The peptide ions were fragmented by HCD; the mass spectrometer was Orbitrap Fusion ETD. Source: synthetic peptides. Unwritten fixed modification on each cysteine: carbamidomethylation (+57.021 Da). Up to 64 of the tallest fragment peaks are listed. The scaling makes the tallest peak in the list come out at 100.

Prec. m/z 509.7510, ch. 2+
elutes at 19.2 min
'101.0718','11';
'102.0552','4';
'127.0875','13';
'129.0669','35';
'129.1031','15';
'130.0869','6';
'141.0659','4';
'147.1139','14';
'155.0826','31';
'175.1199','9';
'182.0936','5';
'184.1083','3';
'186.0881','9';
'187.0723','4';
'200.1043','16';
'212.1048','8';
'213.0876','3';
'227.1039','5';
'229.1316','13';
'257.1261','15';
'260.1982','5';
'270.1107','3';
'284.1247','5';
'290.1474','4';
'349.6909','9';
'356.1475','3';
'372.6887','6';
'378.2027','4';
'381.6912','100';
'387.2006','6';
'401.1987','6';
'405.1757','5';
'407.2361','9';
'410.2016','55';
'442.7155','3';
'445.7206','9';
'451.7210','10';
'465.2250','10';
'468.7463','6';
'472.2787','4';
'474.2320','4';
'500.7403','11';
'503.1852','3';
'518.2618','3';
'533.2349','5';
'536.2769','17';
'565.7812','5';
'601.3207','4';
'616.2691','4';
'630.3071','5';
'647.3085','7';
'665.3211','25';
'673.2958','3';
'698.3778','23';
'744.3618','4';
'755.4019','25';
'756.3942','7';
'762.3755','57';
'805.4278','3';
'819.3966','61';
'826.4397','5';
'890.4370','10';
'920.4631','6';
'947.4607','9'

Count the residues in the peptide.
10 residues long.

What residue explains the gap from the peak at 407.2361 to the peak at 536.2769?
Subtraction gives 129.0408, which matches the residue mass of glutamate (E) (129.0426).

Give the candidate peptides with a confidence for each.
- AGAGPEEM[Oxidation]LK (99%)

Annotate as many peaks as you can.
147.1139 y1; 260.1982 y2; 407.2361 y3; 536.2769 y4; 665.3211 y5; 762.3755 y6; 381.6912 y6++; 819.3966 y7; 410.2016 y7++; 890.4370 y8; 445.7206 y8++; 947.4607 y9; 474.2320 y9++; 129.0669 b2; 200.1043 b3; 257.1261 b4; 129.1031 y1-H2O; 130.0869 y1-NH3; 472.2787 y4-CH4SO; 518.2618 y4-H2O; 601.3207 y5-CH4SO; 647.3085 y5-H2O; 698.3778 y6-CH4SO; 744.3618 y6-H2O; 349.6909 y6-CH4SO++; 372.6887 y6-H2O++; 755.4019 y7-CH4SO; 378.2027 y7-CH4SO++; 401.1987 y7-H2O++; 826.4397 y8-CH4SO; 182.0936 b3-H2O; 101.0718 a2; 229.1316 a4; 500.7403 prec-H2O++; 127.0875 int. GP-CO; 155.0826 int. GP; 186.0881 int. GAG; 227.1039 int. PE; 284.1247 int. GPE; 356.1475 int. PEE; 503.1852 int. PEEM[Oxidation]; 616.2691 int. PEEM[Oxidation]L; 102.0552 Imm-E; 756.3942 y7-CH4SO 13C

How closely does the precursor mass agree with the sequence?
The computed m/z is 509.7473; the error is therefore +7.2 ppm.

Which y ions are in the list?
y1, y2, y3, y4, y5, y6, y7, y8 and y9.

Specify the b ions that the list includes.
b2, b3 and b4.

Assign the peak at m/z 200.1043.
The peak at m/z 200.1043 belongs to b3, i.e. the first 3 residues (AGA), charge 1+.